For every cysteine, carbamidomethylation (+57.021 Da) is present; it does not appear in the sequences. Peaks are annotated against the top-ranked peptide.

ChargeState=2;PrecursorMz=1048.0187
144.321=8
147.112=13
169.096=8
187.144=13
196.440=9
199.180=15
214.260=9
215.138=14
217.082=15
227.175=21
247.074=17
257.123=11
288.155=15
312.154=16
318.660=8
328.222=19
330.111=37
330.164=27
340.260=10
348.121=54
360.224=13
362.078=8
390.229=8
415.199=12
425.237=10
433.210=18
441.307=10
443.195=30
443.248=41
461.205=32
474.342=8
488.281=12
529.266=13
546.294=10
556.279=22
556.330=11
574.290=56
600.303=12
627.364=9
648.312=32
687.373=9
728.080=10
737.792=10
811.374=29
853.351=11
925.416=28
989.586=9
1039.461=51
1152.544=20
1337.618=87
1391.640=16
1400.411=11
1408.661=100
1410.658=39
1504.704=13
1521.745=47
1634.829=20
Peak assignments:
* 1408.661 = y12
* 1337.618 = y11
* 574.290 = b5
* 348.121 = b3
* 1039.461 = y8
* 1521.745 = y13
* 443.248 = internal DTLL
* 330.111 = b3-H2O
* 648.312 = y5
* 461.205 = b4
* 443.195 = b4-H2O
* 811.374 = y6
* 925.416 = y7
* 330.164 = internal DTL
* 556.279 = b5-H2O
* 227.175 = internal LL
* 1634.829 = y14
* 1152.544 = y9
* 328.222 = internal TLL
* 433.210 = a4
* 247.074 = b2
* 312.154 = internal DTL-H2O
* 1391.640 = y12-NH3
* 217.082 = internal DT
* 199.180 = internal LL-CO
* 215.138 = internal TL
* 360.224 = y3
* 147.112 = y1
* 187.144 = internal TL-CO
* 488.281 = y4
* 257.123 = internal AGQ
* 546.294 = a5
* 441.307 = internal TLLI
* 340.260 = internal LLI
* 687.373 = b6
Top hit: MDTLLIAGQINNYCQNVK
Estimated confidence: near certain, 99%
Alternative assignments: none
Mods: only the fixed ones
Precursor mass error: -0.5 ppm
Explained intensity: 79%
Cleavages seen: 14 of 17
Protein match: Eukaryotic translation initiation factor 3 subunit H (EIF3H, A0A671X6M8)
Measured neutral mass: 2094.023 Da
Order taken from the database: M1-D2, G8-Q9, N16-V17

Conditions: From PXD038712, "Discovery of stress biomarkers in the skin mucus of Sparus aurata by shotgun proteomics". The sample under study is from Sparus aurata. Conditions of this sample: material: skin mucus; treatment: hypoxia. Digestion enzyme: trypsin. Acquired on Q Exactive.